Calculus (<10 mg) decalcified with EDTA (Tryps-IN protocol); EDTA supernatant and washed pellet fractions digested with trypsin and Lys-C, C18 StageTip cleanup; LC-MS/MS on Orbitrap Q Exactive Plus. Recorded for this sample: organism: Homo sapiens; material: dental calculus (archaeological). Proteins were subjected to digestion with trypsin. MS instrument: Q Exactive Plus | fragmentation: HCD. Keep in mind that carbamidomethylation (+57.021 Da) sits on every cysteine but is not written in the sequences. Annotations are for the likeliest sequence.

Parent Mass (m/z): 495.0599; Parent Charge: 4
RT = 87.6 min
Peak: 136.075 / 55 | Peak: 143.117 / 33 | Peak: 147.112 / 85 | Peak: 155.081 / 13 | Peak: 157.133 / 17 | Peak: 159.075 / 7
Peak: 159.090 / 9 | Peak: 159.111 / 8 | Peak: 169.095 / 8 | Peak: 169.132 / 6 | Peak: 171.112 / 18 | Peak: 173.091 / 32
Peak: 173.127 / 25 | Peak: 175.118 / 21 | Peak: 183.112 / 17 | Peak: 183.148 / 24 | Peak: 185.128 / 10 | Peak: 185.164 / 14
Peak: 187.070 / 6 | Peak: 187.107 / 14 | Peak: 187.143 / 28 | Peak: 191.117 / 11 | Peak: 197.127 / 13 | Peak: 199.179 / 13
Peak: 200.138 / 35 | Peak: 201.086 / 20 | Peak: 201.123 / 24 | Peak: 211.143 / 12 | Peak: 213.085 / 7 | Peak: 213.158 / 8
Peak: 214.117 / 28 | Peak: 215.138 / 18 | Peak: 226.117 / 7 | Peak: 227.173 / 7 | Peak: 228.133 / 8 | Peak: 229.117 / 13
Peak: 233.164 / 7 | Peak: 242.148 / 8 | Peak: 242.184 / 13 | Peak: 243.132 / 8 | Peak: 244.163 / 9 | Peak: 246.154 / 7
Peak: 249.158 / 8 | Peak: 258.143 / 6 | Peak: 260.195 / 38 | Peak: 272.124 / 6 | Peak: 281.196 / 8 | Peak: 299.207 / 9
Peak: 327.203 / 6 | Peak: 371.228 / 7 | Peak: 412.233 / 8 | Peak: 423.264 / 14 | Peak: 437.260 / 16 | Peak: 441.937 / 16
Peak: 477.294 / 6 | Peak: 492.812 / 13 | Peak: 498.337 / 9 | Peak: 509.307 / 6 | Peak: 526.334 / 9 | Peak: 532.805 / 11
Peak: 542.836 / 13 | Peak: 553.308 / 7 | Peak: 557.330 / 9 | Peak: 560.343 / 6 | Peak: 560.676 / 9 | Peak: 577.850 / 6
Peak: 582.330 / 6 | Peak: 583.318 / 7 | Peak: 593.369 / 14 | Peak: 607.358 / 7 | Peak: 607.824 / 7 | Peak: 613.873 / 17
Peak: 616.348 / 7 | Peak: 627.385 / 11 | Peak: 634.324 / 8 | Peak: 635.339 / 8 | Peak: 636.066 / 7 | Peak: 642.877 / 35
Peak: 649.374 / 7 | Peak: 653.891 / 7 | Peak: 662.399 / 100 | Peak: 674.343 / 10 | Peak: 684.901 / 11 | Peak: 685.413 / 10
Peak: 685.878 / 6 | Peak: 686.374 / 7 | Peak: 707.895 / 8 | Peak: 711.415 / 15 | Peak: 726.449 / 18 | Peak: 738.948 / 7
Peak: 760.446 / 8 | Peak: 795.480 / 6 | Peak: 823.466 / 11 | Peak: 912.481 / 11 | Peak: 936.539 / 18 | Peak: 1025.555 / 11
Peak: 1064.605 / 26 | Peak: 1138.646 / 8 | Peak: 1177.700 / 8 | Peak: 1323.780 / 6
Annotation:
  147.112 y(1)+
  260.195 y(2)+
  492.812 y(8)++
  557.330 y(9)++
  613.873 y(10)++
  1323.780 y(11)+
  662.399 y(11)++
  441.937 y(11)+++
  726.449 y(12)++
  560.343 y(14)+++
  593.369 y(15)+++
  636.066 y(16)+++
  200.138 b(2)+
  299.207 b(3)+
  526.334 b(5)+
  738.948 b(13)++
  795.480 b(14)++
  242.184 y(2)-H2O+
  371.228 y(3)-NH3+
  653.891 y(11)-NH3++
  183.112 b(2)-NH3+
  281.196 b(3)-H2O+
  509.307 b(5)-NH3+
  498.337 a(5)+
  327.203 int(VNI)
  560.676 y(14)+++ iso1
Candidate peptides: {"AKVNIKPLEDRVLIQIK": "very high, 99%"}
Modifications: none; Theoretical neutral mass: 1976.2146 Da; Mass error: -2.1 ppm; Intensity explained: 33%; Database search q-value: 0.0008; Observed mass: 1976.210 Da